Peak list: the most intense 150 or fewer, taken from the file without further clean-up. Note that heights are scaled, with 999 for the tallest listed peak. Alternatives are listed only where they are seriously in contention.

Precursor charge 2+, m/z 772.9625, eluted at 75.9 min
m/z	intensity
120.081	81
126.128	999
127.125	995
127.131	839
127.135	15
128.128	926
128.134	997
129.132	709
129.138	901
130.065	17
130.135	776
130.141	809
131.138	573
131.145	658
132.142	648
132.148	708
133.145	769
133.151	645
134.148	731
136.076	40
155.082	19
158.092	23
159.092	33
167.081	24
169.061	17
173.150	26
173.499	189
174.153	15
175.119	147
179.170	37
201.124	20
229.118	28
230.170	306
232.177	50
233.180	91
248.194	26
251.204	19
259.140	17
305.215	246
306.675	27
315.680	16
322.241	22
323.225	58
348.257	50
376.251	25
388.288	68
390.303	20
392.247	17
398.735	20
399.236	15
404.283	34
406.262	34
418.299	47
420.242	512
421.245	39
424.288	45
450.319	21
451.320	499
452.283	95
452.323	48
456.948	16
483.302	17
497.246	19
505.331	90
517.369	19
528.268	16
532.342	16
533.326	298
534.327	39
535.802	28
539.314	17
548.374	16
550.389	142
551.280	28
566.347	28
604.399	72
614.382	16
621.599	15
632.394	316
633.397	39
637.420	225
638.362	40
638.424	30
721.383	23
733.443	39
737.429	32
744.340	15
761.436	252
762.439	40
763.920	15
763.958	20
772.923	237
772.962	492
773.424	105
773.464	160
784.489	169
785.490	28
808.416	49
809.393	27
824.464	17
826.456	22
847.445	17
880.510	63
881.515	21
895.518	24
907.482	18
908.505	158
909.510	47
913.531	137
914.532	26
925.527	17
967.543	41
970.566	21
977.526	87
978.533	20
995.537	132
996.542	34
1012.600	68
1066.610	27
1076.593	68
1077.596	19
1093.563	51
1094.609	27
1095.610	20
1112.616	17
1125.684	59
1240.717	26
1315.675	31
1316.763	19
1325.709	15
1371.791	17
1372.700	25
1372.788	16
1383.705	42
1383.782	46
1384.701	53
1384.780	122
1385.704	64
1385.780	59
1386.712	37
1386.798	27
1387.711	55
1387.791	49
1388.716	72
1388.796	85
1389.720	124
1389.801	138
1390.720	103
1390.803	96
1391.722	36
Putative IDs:
#1 [TMTpro]-DLVEFSVK[TMTpro] - 0.99
Modified residues: a TMTpro tag on the N-terminus and a TMTpro tag on K8
Chemical formula: C59[13C]14H119N11[15N]4O20
Calculated monoisotopic mass: 1543.9107 Da
Precursor mass error: -0.2 ppm
Explained intensity: 82%
Bond coverage: 7 of 7
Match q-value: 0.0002
Source protein: Lariat debranching enzyme (Dbr1, A6I2E0)
Order not shown by the fragments: none
Assignments:
  120.081 imm. F
  126.128 reporter ion
  127.125 reporter ion
  127.131 reporter ion
  127.135 reporter ion
  128.128 reporter ion
  128.134 reporter ion
  129.132 reporter ion
  129.138 reporter ion
  130.135 reporter ion
  130.141 reporter ion
  131.138 reporter ion
  131.145 reporter ion
  132.142 reporter ion
  132.148 reporter ion
  133.145 reporter ion
  133.151 reporter ion
  134.148 reporter ion
  201.124 internal-VE-CO
  229.118 internal-VE
  305.215 tag ion
  392.247 a1
  420.242 b1
  421.245 b1 13C
  451.320 y1
  452.323 y1 13C
  505.331 a2
  533.326 b2
  534.327 b2 13C
  550.389 y2
  604.399 a3
  614.382 b3-H2O
  632.394 b3
  633.397 b3 13C
  637.420 y3
  638.424 y3 13C
  733.443 a4
  761.436 b4
  762.439 b4 13C
  763.958 prec-H2O^2+
  772.962 prec^2+
  773.464 prec^2+ 13C
  784.489 y4
  785.490 y4 13C
  880.510 a5
  881.515 a5 13C
  895.518 y5-H2O
  908.505 b5
  909.510 b5 13C
  913.531 y5
  914.532 y5 13C
  967.543 a6
  977.526 b6-H2O
  978.533 b6-H2O 13C
  995.537 b6
  996.542 b6 13C
  1012.600 y6
  1066.610 a7
  1076.593 b7-H2O
  1077.596 b7-H2O 13C
  1094.609 b7
  1095.610 b7 13C
  1125.684 y7

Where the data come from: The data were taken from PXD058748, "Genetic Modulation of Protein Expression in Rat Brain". In terms of species, the sample is from Rattus norvegicus. Sample details: material: whole brain. The sample was digested using trypsin. Mass spectrometer Orbitrap Fusion, fragmentation HCD.